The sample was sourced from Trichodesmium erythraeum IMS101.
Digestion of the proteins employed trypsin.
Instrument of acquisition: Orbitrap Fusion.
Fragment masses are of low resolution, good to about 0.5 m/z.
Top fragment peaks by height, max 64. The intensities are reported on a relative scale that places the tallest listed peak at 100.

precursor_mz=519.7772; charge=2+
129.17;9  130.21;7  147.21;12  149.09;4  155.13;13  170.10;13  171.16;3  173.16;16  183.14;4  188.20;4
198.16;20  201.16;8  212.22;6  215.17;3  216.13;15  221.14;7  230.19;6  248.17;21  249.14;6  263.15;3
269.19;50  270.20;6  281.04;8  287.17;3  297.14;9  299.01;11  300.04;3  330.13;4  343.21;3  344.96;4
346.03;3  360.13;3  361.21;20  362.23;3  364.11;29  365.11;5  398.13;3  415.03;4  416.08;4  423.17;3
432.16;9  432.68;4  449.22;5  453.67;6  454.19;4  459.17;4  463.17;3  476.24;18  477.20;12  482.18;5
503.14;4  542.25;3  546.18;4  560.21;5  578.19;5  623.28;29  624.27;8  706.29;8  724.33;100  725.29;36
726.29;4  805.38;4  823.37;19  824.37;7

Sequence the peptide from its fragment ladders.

With m/z 519.7772 and charge 2+, the precursor has a neutral mass of 1037.540 Da.

The y ladder begins at 19.018 (water plus a proton) and is read from the C-terminus:
y1 147.21: +128.19 = K/Q
y2 248.17: +100.96 = T
y3 361.21: +113.04 = L/I
y4 476.24: +115.03 = D
y5 623.28: +147.04 = F
y6 724.33: +101.05 = T
y7 823.37: +99.04 = V
MH+ minus the last y ion: 215.18 = possibly K/Q + S, or N + T (order not shown)

Reading, N- to C-terminus: [215.18]VTFDLT(K/Q) (unresolved stretches are given as masses). Mass does not tell L from I, so L stands for either.

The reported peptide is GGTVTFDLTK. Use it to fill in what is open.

GGT weighs 215.091, for the gap of 215.18.
Calculated mass 1037.539 Da; observed 1037.540 Da.

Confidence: almost certain
Peak assignments: 724.33 y6 | 725.29 y6 isotope | 623.28 y5 | 248.17 y2 | 198.16 b3-H2O | 361.21 y3 | 823.37 y7 | 476.24 y4 | 216.13 b3 | 147.21 y1 | 129.17 y1-H2O | 297.14 b4-H2O | 624.27 y5 isotope | 706.29 y6-H2O | 824.37 y7 isotope | 230.19 y2-H2O | 805.38 y7-H2O | 287.17 a4 | 343.21 y3-H2O | 398.13 b5-H2O | 362.23 y3 isotope